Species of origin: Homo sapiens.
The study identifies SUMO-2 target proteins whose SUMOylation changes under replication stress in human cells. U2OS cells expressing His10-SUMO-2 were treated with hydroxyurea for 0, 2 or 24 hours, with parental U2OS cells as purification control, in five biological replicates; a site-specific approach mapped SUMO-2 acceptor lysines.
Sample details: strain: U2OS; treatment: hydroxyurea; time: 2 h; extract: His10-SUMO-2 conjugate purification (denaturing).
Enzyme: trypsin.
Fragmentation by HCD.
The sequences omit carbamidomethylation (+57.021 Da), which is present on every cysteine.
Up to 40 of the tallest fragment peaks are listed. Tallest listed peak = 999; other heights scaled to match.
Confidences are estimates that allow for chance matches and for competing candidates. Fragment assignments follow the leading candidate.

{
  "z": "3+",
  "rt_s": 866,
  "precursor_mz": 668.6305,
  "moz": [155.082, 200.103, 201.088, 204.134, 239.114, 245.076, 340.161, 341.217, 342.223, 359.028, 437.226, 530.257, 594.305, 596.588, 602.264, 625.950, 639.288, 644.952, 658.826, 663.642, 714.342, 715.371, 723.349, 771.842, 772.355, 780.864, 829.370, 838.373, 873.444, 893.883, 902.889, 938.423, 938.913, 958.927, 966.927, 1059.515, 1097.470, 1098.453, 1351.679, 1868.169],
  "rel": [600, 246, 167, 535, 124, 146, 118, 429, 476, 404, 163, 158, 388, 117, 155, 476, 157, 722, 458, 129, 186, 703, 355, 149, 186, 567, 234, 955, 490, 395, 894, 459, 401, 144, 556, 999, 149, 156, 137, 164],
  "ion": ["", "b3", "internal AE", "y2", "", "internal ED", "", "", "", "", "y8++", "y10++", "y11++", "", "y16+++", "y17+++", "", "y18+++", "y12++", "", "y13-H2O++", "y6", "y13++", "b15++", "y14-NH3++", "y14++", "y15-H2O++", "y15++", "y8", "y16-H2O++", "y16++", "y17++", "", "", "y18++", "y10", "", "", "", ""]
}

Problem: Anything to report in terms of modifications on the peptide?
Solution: The answer is no.

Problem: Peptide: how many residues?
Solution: Residue count: 19.

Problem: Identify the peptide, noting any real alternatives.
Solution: AGAEDDEEKGEGTPREEGK
Posterior probability: 0.99